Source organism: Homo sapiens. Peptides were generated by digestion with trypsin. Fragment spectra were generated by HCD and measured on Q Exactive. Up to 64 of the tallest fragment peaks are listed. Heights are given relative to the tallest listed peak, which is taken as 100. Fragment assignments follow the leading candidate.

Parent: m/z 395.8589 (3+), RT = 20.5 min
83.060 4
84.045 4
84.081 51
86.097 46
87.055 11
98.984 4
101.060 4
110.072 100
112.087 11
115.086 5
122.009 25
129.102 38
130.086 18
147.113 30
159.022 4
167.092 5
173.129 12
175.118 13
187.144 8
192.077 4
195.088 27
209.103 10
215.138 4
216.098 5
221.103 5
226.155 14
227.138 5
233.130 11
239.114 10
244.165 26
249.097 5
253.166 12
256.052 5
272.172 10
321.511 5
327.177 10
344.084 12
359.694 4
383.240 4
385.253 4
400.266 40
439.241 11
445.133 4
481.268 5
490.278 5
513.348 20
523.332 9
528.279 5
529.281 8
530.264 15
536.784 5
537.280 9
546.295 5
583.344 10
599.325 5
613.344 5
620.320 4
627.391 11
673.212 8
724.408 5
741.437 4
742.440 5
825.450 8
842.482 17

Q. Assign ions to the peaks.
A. immonium K-NH3 84.08 | immonium L/I 86.10 | immonium N 87.06 | immonium H 110.07 | immonium R-NH3 112.09 | a1 122.01 | y1-H2O 129.10 | y1-NH3 130.09 | y1 147.11 | internal-GH-CO 167.09 | internal-GH 195.09 | internal-TN 216.10 | internal-HT-H2O 221.10 | y2-H2O 226.16 | y2-NH3 227.14 | internal-HT 239.11 | y2 244.17 | b3 344.08 | y3-NH3 383.24 | y3 400.27 | b4 445.13 | y8-H2O(2+) 481.27 | y8(2+) 490.28 | y4 513.35 | y5 627.39 | b6 673.21 | y6-NH3 724.41 | y6 741.44 | y7-NH3 825.45 | y7 842.48

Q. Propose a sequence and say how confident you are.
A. C[+45.9877]GHTNNLRPK
Probability: 0.99

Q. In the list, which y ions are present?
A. y1, y2, y3, y4, y5, y6, y7 and y8.

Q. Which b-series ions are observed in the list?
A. b3, b4 and b6.